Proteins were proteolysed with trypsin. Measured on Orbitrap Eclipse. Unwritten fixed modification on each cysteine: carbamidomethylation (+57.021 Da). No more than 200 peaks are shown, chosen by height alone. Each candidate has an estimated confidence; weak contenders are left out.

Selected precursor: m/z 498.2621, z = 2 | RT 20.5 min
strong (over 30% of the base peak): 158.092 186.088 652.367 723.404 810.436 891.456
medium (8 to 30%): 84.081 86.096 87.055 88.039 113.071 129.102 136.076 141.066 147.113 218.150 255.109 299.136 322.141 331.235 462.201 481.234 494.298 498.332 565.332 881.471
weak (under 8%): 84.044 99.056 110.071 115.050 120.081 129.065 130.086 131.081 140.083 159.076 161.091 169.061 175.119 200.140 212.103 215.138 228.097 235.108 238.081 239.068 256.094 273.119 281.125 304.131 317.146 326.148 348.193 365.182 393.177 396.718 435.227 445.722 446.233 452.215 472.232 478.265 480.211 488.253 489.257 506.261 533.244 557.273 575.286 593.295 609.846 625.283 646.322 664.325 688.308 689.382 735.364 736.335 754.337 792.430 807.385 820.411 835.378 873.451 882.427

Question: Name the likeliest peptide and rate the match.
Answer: NASASAYLAK
Probability correct: 0.99

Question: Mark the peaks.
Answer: 84.081 is imm K-NH3 | 86.096 is imm L/I | 87.055 is a1 | 129.102 is y1-H2O | 130.086 is y1-NH3 | 131.081 is AS-CO internal | 136.076 is imm Y | 141.066 is AS-H2O internal | 147.113 is y1 | 158.092 is a2 | 159.076 is AS internal | 169.061 is b2-NH3 | 186.088 is b2 | 200.140 is y2-H2O | 218.150 is y2 | 235.108 is AY internal | 255.109 is b3-H2O | 256.094 is b3-NH3 | 273.119 is b3 | 304.131 is SAY-H2O internal | 317.146 is ASAS internal | 322.141 is SAY internal | 326.148 is b4-H2O | 331.235 is y3 | 348.193 is AYL internal | 393.177 is ASAY internal | 396.718 is y8-H2O^2 | 435.227 is SAYL internal | 489.257 is precursor-H2O^2 | 494.298 is y4 | 565.332 is y5 | 652.367 is y6 | 723.404 is y7 | 792.430 is y8-H2O | 810.436 is y8 | 881.471 is y9

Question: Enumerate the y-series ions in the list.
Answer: y1, y2, y3, y4, y5, y6, y7, y8 and y9.